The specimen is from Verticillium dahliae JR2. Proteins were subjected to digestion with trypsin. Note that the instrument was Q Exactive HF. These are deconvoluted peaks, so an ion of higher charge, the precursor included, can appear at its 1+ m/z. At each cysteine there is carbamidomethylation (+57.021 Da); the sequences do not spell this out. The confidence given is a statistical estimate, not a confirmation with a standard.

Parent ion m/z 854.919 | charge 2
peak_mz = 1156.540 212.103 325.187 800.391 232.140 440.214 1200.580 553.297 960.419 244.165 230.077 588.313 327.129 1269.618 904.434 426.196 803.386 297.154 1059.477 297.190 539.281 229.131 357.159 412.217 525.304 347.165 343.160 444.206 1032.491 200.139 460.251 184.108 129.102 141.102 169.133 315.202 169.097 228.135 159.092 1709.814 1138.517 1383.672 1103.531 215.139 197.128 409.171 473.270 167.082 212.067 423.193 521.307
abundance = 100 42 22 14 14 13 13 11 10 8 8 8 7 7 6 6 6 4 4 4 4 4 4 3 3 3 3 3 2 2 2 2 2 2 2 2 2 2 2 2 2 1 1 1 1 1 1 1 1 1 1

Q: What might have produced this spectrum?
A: IDPNLPVCPDQLDGR - 99%

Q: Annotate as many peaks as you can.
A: int. PV-CO at 169.13, int. PN-CO at 184.11, int. PV at 197.13, int. NL-CO at 200.14, int. PN at 212.10, int. NL at 228.14, y2 at 232.14, int. PNL at 325.19, int. DPN at 327.13, y3 at 347.17, int. PVC at 357.16, a4 at 412.22, b4-NH3 at 423.19, b4 at 440.21, y4 at 460.25, int. PNLPV at 521.31, a5 at 525.30, b5 at 553.30, y5 at 588.31, y7 at 800.39, y8 at 960.42, y9 at 1059.48, b10-H2O at 1103.53, y10-H2O at 1138.52, y10 at 1156.54, y11 at 1269.62, y12 at 1383.67

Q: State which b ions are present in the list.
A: b4 and b5.